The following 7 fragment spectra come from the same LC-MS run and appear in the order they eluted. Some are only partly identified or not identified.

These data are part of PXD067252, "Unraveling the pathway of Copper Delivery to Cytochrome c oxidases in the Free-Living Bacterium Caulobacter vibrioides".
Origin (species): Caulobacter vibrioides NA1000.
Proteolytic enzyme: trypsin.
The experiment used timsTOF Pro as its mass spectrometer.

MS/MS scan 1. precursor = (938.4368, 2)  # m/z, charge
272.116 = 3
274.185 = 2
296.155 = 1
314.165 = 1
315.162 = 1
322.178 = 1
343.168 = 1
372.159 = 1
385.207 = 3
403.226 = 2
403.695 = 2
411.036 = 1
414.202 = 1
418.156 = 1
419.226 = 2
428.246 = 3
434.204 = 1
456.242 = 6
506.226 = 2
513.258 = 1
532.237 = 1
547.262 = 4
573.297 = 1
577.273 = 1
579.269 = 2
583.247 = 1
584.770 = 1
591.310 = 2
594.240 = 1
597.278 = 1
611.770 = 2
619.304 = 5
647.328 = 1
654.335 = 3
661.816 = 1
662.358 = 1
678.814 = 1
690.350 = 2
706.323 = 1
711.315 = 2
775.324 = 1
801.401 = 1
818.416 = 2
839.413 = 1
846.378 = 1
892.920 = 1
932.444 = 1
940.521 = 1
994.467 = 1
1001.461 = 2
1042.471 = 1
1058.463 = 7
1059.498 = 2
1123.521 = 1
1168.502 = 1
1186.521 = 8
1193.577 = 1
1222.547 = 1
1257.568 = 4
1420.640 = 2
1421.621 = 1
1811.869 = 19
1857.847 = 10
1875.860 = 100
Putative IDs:
- ALAEAYAQGAM(+15.99)EGGHEVR - 99%
Error: +0.5 ppm
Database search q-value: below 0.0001
Source protein: NAD(P)H-quinone reductase (CCNA_00279, A0A0H3C375)
Species: Caulobacter vibrioides
Fragment ions: 274.185 y(2)+ | 403.226 y(3)+ | 654.335 y(6)+ | 1001.461 y(9)+ | 1058.463 y(10)+ | 1186.521 y(11)+ | 1257.568 y(12)+ | 1420.640 y(13)+ | 846.378 y(16)++ | 385.207 b(4)+ | 456.242 b(5)+ | 619.304 b(6)+ | 690.350 b(7)+ | 818.416 b(8)+ | 1222.547 b(12)+ | 994.467 y(10)-CH4SO+ | 1168.502 y(11)-H2O+ | 584.770 y(11)-H2O++ | 1193.577 y(12)-CH4SO+ | 1875.860 prec+ | 434.204 AYAQ internal

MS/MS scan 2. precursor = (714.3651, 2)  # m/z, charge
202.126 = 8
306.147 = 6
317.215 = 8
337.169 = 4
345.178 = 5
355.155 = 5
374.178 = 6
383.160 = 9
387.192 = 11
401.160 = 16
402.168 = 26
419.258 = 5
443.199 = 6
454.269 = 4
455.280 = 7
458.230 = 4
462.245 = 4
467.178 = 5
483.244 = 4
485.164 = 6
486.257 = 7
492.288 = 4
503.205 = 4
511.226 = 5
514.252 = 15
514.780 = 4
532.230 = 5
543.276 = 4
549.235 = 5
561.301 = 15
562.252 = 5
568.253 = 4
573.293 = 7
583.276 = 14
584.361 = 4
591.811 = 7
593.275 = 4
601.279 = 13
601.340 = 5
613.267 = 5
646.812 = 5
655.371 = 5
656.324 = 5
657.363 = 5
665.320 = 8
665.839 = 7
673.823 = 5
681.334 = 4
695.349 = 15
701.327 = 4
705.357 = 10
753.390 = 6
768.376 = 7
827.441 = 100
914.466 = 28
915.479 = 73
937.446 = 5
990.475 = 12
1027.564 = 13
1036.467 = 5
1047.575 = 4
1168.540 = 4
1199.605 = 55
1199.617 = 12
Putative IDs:
- VEGDLSPEFHGLK - 99%
Error: +4.5 ppm
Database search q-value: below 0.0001
Source protein: Methyl-accepting chemotaxis protein (CCNA_02402, A0A0H3CAJ9)
Species: Caulobacter vibrioides
Fragment ions: 317.215 y(3)+ | 454.269 y(4)+ | 601.340 y(5)+ | 827.441 y(7)+ | 914.466 y(8)+ | 1027.564 y(9)+ | 1199.605 y(11)+ | 401.160 b(4)+ | 514.252 b(5)+ | 601.279 b(6)+ | 1168.540 b(11)+ | 656.324 y(12)-NH3++ | 383.160 b(4)-H2O+ | 583.276 b(6)-H2O+ | 705.357 prec-H2O++ | 511.226 PEFH internal | 681.334 PEFHGL internal

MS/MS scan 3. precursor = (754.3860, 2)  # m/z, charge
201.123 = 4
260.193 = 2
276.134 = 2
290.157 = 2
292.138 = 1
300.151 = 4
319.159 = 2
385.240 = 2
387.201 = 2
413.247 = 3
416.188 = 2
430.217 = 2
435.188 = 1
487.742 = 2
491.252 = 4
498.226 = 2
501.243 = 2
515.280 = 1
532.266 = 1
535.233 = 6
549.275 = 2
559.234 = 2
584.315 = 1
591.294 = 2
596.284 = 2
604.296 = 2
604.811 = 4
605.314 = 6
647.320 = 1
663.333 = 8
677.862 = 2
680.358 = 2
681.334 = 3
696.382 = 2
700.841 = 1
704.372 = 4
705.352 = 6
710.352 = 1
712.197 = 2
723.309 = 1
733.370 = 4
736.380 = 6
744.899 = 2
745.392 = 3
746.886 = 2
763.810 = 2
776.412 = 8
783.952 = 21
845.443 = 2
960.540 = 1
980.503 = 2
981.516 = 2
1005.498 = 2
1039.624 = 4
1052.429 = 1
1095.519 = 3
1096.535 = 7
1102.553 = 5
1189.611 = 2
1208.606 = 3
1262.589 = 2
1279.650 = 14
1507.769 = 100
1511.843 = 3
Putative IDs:
- VEALDGFLKTDDGK - 99%
Error: +0.6 ppm
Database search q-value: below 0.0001
Source protein: Glycine--tRNA ligase beta subunit (glyS, A0A0H3C804)
Species: Caulobacter vibrioides
Fragment ions: 319.159 y(3)+ | 535.233 y(5)+ | 663.333 y(6)+ | 776.412 y(7)+ | 980.503 y(9)+ | 1095.519 y(10)+ | 1208.606 y(11)+ | 604.811 y(11)++ | 1279.650 y(12)+ | 300.151 b(3)+ | 413.247 b(4)+ | 845.443 b(8)+ | 1189.611 b(11)+ | 681.334 b(13)++ | 201.123 a(2)+ | 745.392 prec-H2O++ | 1507.769 prec+

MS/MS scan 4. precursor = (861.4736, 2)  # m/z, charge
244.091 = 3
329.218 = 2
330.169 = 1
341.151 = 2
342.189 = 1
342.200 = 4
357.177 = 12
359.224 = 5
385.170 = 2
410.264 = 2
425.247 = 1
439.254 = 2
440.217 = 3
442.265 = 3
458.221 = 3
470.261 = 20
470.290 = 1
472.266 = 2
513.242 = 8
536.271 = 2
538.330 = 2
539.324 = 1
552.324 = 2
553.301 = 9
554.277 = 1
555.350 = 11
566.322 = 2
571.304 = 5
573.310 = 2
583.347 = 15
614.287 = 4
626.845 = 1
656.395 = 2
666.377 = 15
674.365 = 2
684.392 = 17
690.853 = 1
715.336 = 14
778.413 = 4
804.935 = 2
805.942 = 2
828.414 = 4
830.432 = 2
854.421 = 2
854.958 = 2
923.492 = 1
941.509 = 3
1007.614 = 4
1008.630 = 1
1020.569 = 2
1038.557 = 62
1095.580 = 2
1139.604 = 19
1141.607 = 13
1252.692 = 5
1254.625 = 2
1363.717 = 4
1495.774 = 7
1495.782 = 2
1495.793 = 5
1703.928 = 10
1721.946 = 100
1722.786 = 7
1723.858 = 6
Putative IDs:
- LLDQLTPLITTHDGGK - 99%
Error: -1.9 ppm
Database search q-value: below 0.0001
Source protein: Beta-galactosidase (CCNA_02891, A0A0H3CBS5)
Species: Caulobacter vibrioides
Fragment ions: 513.242 y(5)+ | 614.287 y(6)+ | 715.336 y(7)+ | 828.414 y(8)+ | 941.509 y(9)+ | 1038.557 y(10)+ | 1139.604 y(11)+ | 1252.692 y(12)+ | 626.845 y(12)++ | 1495.774 y(14)+ | 804.935 y(15)++ | 342.200 b(3)+ | 470.261 b(4)+ | 583.347 b(5)+ | 684.392 b(6)+ | 1007.614 b(9)+ | 923.492 y(9)-H2O+ | 1363.717 y(13)-NH3+ | 566.322 b(5)-NH3+ | 666.377 b(6)-H2O+ | 442.265 a(4)+ | 555.350 a(5)+ | 656.395 a(6)+ | 1721.946 prec+ | 244.091 DQ internal | 357.177 LDQ internal | 458.221 DQLT internal

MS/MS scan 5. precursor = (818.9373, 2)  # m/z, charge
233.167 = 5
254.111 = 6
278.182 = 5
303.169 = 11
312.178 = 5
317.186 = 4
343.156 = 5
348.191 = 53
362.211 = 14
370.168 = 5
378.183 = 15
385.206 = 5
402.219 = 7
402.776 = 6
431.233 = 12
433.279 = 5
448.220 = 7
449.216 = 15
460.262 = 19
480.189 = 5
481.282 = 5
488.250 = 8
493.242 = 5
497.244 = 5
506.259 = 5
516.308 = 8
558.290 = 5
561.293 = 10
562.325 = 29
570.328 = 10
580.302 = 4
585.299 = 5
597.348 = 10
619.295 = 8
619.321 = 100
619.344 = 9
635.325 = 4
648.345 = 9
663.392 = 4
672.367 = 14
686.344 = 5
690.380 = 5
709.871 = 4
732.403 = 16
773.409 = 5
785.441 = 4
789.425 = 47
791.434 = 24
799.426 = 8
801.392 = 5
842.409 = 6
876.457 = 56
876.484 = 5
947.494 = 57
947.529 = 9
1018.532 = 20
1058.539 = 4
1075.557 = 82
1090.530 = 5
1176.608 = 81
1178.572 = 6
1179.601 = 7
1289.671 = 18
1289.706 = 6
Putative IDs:
- SIFITGAASGIGLAC(+57.02)AK - 99%
Error: -3.3 ppm
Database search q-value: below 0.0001
Source protein: SDR family dehydrogenase, group 9 (CCNA_03061, A0A0H3CC91)
Species: Caulobacter vibrioides
Fragment ions: 378.183 y(3)+ | 449.216 y(4)+ | 619.321 y(6)+ | 732.403 y(7)+ | 789.425 y(8)+ | 876.457 y(9)+ | 947.494 y(10)+ | 1018.532 y(11)+ | 1176.608 y(13)+ | 348.191 b(3)+ | 562.325 b(5)+ | 619.344 b(6)+ | 690.380 b(7)+ | 709.871 y(15)-H2O++ | 672.367 b(7)-H2O+

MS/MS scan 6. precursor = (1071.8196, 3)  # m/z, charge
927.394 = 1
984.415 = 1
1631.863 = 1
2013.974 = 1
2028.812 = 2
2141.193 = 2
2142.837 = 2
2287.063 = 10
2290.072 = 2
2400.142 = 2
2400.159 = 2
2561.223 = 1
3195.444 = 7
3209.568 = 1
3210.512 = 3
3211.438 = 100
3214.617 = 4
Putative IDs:
- LYDDFC(+57.02)LGDTPSMFGHGDPSVAAAVSDQIK - 60%
Fragment ions: 2013.974 y(20)+ | 2287.063 y(23)+ | 2400.142 y(24)+ | 927.394 b(7)+ | 984.415 b(8)+ | 2028.812 b(18)+

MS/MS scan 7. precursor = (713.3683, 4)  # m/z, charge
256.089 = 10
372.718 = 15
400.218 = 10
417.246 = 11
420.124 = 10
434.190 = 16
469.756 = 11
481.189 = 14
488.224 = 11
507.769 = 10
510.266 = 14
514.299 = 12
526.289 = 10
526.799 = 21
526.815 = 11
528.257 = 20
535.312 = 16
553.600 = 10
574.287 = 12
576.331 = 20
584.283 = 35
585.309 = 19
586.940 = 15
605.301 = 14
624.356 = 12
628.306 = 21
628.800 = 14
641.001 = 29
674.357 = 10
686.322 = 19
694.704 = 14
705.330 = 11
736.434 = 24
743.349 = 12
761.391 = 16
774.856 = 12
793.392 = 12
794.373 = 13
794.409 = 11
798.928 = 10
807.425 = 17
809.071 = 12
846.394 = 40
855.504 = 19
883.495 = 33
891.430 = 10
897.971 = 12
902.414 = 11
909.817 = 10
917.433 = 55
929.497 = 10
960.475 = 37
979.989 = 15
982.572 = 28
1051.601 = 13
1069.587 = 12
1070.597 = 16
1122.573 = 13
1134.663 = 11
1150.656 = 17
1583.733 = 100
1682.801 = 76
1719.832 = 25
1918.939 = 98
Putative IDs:
- LLTTHGLFVSVVVDDSLHAGDQEIER - 90%
Error: -4.2 ppm
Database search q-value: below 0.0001
Source protein: Ribonuclease E (rne, A0A0H3CAR6)
Species: Caulobacter vibrioides
Fragment ions: 417.246 y(3)+ | 674.357 y(5)+ | 846.394 y(7)+ | 917.433 y(8)+ | 584.283 y(10)++ | 1583.733 y(14)+ | 1682.801 y(15)+ | 891.430 y(16)++ | 736.434 b(7)+ | 883.495 b(8)+ | 982.572 b(9)+ | 1069.587 b(10)+ | 535.312 b(10)++ | 798.928 b(15)++ | 400.218 y(3)-NH3+ | 1051.601 b(10)-H2O+ | 1150.656 b(11)-H2O+ | 855.504 a(8)+ | 1070.597 b(10)+ 13C